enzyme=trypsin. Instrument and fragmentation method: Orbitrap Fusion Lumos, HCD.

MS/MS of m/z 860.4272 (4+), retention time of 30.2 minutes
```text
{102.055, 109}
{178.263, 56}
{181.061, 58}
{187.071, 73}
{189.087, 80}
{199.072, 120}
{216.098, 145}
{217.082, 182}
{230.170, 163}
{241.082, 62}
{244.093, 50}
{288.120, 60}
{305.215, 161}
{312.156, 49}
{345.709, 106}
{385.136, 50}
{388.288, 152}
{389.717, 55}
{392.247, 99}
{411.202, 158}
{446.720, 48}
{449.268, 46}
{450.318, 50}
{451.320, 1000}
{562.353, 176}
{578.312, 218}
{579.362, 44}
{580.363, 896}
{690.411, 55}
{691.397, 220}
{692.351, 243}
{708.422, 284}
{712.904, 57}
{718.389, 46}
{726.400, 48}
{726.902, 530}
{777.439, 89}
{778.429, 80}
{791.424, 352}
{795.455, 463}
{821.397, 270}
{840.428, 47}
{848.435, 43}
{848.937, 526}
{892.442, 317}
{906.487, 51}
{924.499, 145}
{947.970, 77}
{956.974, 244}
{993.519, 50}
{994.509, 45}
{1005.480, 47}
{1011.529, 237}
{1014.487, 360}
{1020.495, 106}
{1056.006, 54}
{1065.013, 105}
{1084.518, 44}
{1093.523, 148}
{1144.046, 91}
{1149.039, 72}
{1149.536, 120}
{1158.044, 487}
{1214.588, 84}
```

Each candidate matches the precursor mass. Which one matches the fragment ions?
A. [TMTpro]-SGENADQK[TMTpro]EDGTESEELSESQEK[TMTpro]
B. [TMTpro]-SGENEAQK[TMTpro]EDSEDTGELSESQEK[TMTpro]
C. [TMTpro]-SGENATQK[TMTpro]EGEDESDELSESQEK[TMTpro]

B fits best. Looking at matched b and y ions, we get 13 for A, 22 for B and 15 for C.

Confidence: confident
Peaks accounted for: 102.055 = E immonium; 187.071 = internal GE; 189.087 = internal SE-CO; 199.072 = internal SE-H2O; 216.098 = internal SQ; 217.082 = internal SE; 244.093 = internal EN; 288.120 = internal TGE; 305.215 = cleaved tag; 345.709 = y3-H2O++; 389.717 = y4-NH3++; 392.247 = b1; 449.268 = b2; 451.320 = y1; 562.353 = y2-H2O; 578.312 = b3; 580.363 = y2; 690.411 = y3-H2O; 691.397 = y3-NH3; 692.351 = b4; 708.422 = y3; 718.389 = b8-NH3++; 726.902 = b8++; 777.439 = y4-H2O; 778.429 = y4-NH3; 791.424 = b9++; 795.455 = y4; 821.397 = b5; 840.428 = b10-NH3++; 848.937 = b10++; 892.442 = b6; 906.487 = y5-H2O; 924.499 = y5; 947.970 = b12-H2O++; 956.974 = b12++; 993.519 = y6-H2O; 994.509 = y6-NH3; 1005.480 = b13-H2O++; 1011.529 = y6; 1014.487 = b13++; 1020.495 = b7; 1056.006 = b14-H2O++; 1065.013 = b14++; 1084.518 = b15-H2O++; 1093.523 = b15++; 1149.039 = b16-H2O++; 1149.536 = b16-NH3++; 1158.044 = b16++; 1214.588 = b17++